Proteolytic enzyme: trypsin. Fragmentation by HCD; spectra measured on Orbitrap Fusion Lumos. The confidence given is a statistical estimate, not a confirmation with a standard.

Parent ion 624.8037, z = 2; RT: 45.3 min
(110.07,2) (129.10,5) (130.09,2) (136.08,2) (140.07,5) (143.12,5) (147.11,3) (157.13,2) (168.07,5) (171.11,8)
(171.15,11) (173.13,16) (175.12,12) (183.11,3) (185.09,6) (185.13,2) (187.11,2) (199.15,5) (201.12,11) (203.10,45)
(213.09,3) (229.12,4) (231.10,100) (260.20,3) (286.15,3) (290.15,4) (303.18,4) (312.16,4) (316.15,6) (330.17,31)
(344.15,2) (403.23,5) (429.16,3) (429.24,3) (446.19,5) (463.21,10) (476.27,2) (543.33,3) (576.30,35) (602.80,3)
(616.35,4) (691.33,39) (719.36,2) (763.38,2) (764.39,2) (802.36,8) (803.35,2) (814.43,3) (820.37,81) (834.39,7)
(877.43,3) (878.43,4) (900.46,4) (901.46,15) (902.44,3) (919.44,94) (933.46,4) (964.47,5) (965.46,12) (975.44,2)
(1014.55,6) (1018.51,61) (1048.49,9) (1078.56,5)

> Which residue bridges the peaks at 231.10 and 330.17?
Taking the difference yields 99.07, in agreement with valine (V), residue mass 99.07.

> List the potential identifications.
TEVVEDLC[Carbamidomethyl]QR, 99%

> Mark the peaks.
171.15 (internal-VV-CO), 175.12 (y1), 199.15 (internal-VV), 201.12 (internal-EV-CO), 203.10 (a2), 213.09 (b2-H2O), 229.12 (internal-EV), 231.10 (b2), 286.15 (y2-NH3), 303.18 (y2), 312.16 (b3-H2O), 330.17 (b3), 344.15 (internal-VED), 429.24 (b4), 446.19 (y3-NH3), 463.21 (y3), 576.30 (y4), 691.33 (y5), 802.36 (y6-H2O), 803.35 (y6-NH3), 820.37 (y6), 919.44 (y7), 1018.51 (y8)
Likely interfering peptide: VALSNM[Oxidation]NVIDR/2 at m/z 624.33, with 171.11 (b2), 290.15 (y2), 403.23 (y3), 616.35 (y5), 763.38 (y6), 877.43 (y7)